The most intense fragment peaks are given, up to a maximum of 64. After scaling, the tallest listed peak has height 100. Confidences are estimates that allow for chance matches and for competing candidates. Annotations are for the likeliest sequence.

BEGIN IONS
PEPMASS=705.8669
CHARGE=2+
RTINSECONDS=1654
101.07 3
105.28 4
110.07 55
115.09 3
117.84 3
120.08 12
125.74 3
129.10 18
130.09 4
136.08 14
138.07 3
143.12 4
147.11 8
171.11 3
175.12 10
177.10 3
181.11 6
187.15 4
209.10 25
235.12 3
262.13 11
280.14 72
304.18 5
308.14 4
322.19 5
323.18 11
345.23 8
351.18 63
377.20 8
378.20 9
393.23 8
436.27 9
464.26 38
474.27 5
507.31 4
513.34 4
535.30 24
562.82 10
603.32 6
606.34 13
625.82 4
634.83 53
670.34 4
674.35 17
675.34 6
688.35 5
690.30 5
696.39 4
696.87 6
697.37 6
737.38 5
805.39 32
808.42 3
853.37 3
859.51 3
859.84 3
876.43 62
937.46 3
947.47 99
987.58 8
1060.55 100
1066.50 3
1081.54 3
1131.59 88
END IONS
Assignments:
ion	m/z
y1	175.12
y3	345.23
y4	474.27
y5	603.32
y6	674.35
y7	805.39
y8	876.43
y9	947.47
y10	1060.55
y11	1131.59
y12^2+	634.83
y13^2+	670.34
b3	280.14
b4	351.18
b5	464.26
b6	535.30
b7	606.34
b8	737.38
b9	808.42
b10	937.46
b11	1066.50
y12-18^2+	625.82
b3-18	262.13
a2	115.09
a4	323.18
a5	436.27
a6	507.31
int LG-28	143.12
int LG	171.11
int AH-28	181.11
int AH	209.10
int HAL	322.19
int AHAL	393.23
imm. H	110.07
Possible peptides:
1. AAHALAAMAEELGR (prob. 0.99)
Mods: none | Calculated mass: 1409.7085 Da | Mass error: +7.6 ppm | Intensity explained: 83% | Source protein: Methyl-accepting chemotaxis protein (C3Y92_13485, A0A4P6HPY8) | Measured neutral mass: 1409.719 Da | Order taken from the database: L12-G13

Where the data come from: Recorded for this sample: material: cells; genotype: wild type; treatment: electron donor: methanol; dose: 20 mM; medium: sulfate basal medium with cobalt and vitamin B12; time: mid-exponential phase. The digest was prepared with trypsin. Spectra were recorded on Orbitrap Exploris 480 using HCD fragmentation.